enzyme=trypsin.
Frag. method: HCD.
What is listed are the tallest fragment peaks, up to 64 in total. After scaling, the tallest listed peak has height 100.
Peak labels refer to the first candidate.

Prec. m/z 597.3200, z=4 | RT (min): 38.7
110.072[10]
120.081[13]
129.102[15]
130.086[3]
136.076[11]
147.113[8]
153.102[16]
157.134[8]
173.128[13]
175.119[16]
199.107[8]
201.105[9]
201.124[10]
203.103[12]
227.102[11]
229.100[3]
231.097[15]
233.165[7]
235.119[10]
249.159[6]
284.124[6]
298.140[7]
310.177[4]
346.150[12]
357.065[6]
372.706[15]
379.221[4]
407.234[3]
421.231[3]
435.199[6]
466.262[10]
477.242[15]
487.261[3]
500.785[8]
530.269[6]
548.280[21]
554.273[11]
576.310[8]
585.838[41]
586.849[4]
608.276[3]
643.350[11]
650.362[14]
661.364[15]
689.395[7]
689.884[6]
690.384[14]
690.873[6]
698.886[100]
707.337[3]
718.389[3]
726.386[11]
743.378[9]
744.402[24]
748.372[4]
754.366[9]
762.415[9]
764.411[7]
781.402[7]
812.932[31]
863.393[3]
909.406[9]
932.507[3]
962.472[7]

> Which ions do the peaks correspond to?
175.119 y1; 500.785 y8 2+; 585.838 y10 2+; 650.362 y11 2+; 698.886 y12 2+; 466.262 y12 3+; 764.411 y13 2+; 812.932 y14 2+; 235.119 b2; 435.199 b4; 548.280 b5; 661.364 b6; 762.415 b7; 689.884 y12-H2O 2+; 346.150 b3-H2O; 530.269 b5-H2O; 643.350 b6-H2O; 744.402 b7-H2O; 372.706 b7-H2O 2+; 421.231 b8-H2O 2+; 173.128 int LS-CO; 199.107 int TP; 201.105 int PM-CO; 201.124 int LS; 227.102 int PE; 229.100 int PM; 284.124 int PEG; 298.140 int PEA; 110.072 imm H

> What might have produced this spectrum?
HPEAILTPMPEGLSQQQVVRR (confidence 0.99)

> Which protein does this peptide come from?
Rho guanine nucleotide exchange factor 10 (ARHGEF10, O15013), residues 403 to 423.

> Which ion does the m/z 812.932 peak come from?
Ion: y14 2+. m/z: 812.932. Corresponds to the last 14 residues (PMPEGLSQQQVVRR), charge 2+.

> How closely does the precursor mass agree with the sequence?
The error is -3.3 ppm, given a calculated m/z of 597.3220.

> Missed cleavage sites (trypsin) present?
The sequence shows 1: after R20.